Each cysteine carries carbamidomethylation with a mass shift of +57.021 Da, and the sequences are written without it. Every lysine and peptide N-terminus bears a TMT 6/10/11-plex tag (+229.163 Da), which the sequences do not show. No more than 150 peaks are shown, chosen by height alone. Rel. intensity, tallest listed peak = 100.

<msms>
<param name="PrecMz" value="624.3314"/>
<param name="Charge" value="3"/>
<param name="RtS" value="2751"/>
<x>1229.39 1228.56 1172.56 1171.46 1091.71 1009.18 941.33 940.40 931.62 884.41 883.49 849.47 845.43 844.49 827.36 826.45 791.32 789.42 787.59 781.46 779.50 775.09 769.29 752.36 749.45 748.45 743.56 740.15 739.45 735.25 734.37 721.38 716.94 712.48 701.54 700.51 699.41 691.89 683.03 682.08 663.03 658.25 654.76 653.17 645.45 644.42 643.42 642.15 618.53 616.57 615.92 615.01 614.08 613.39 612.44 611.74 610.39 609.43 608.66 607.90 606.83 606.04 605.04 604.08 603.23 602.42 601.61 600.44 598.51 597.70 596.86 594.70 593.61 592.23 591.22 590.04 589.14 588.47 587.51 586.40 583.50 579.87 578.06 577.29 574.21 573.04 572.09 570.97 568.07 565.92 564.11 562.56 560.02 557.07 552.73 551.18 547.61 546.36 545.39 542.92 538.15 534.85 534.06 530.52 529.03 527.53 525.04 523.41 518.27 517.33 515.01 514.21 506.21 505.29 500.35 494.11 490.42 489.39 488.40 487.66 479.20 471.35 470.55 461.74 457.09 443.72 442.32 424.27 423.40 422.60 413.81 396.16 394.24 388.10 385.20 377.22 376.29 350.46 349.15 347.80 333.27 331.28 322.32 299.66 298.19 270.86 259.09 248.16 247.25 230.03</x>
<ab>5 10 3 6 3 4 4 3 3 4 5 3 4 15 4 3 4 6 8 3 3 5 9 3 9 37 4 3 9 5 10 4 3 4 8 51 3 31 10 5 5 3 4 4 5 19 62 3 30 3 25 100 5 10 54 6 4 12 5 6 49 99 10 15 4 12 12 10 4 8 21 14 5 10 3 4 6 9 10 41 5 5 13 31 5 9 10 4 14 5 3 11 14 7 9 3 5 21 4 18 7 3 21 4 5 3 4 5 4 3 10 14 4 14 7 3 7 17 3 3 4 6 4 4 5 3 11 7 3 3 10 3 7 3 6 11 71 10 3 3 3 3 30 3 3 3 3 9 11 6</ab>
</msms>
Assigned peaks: y1 376.29, y2 489.39, y3 546.36, y4 643.42, y4++ 322.32, y5 700.51, y6 787.59, y7 844.49, y8 931.62, b2 424.27, b7 769.29, b8++ 413.81, b9 883.49, b9++ 442.32, b10 940.40, b11++ 514.21, b13 1171.46, b13++ 586.40, b14 1228.56, b14++ 615.01, b16++ 691.89, b17++ 748.45, b11-H2O++ 505.29, b13-H2O++ 577.29, b14-H2O++ 606.04, b16-H2O++ 683.03, b17-H2O++ 739.45, b12++ or y11-H2O++ 542.92, precursor-H2O+++ 618.53, y1 isotope 377.22, y2 isotope 490.42, y4 isotope 644.42, y5 isotope 701.54, y7 isotope 845.43, b13 isotope 1172.56, b14 isotope 1229.39
Possible peptides:
#1 GHSGGSGGGGSGSGPGIK | 99%
Modifications: only the fixed ones
Theoretical neutral mass: 1869.9699 Da
Error: +1.3 ppm
Bonds covered: 12 of 17
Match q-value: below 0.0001
From protein: Fibronectin type III domain-containing protein 3B (FNDC3B, Q53EP0)
Position in protein: 228-245
Protein's organism: Homo sapiens
Precursor neutral mass: 1869.972 Da
Order taken from the database: G1-H2, S3-G7

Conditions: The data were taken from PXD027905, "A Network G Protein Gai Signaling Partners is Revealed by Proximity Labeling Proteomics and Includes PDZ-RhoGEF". This one is from Homo sapiens. Digestion of the proteins employed trypsin. Instrument: Orbitrap Fusion; fragmentation: CID. Fragment masses are of low resolution, good to about 0.5 m/z.